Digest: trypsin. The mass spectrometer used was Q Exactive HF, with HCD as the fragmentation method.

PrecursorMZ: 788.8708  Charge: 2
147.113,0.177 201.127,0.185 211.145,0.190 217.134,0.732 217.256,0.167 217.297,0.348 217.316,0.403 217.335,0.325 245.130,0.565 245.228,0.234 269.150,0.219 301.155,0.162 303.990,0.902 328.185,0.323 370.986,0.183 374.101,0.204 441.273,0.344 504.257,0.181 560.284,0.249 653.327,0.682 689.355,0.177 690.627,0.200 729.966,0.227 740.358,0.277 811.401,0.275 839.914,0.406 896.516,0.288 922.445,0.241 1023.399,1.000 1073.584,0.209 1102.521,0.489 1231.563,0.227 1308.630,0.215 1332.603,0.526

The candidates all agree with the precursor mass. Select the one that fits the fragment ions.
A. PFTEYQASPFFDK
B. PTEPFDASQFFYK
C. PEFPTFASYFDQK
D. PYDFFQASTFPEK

Choice A (PFTEYQASPFFDK). Tally of matched b and y ions: 8 for A, 2 for B, 2 for C and 2 for D.

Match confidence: 99%
Annotation:
147.113 y_1
653.327 y_5
740.358 y_6
811.401 y_7
1102.521 y_9
1231.563 y_10
1332.603 y_11
245.130 b_2
922.445 y_8-NH3
217.134 a_2